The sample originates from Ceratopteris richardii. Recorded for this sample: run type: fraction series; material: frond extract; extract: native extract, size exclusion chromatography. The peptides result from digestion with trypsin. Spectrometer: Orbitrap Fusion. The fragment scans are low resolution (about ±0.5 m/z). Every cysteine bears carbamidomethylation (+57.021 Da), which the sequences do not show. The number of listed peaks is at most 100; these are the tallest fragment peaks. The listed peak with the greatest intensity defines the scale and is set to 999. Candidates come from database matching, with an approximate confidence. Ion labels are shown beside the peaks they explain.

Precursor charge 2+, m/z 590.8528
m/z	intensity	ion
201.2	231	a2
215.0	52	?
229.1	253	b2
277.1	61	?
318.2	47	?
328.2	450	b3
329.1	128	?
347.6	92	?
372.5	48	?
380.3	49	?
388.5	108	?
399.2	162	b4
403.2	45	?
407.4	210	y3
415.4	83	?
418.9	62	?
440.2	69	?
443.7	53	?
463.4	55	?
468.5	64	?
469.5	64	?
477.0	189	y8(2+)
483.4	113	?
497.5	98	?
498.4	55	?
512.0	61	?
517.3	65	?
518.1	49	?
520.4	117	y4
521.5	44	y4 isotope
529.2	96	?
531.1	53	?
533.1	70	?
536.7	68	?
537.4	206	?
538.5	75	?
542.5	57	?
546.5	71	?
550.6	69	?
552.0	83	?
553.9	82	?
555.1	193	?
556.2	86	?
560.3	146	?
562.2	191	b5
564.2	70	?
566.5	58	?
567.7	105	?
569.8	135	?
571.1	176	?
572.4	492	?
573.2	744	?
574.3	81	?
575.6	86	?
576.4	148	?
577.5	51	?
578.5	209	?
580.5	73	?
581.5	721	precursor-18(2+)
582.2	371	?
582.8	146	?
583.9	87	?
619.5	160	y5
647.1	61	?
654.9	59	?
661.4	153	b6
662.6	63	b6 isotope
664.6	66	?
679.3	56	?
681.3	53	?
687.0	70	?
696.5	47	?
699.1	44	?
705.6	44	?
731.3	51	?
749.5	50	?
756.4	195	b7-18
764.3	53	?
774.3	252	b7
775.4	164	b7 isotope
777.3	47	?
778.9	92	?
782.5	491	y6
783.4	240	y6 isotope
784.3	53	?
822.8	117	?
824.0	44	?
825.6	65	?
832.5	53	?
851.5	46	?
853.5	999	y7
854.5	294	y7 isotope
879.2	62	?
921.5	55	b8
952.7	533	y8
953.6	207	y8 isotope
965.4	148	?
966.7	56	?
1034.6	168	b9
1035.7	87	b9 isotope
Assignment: DLVAYVIFIK
Certainty: 0.99
Close rivals: -
Mods: none
Chemical formula: C59H93N11O14
Precursor mass error: +0.6 ppm
Bond coverage: 8 of 9
Protein: Stress-response A/B barrel domain-containing protein (KP509_17G078000, A0A8T2SXL4)
Taxon: Ceratopteris richardii
Measured neutral mass: 1179.691 Da
Residues the ladder does not order: D1-L2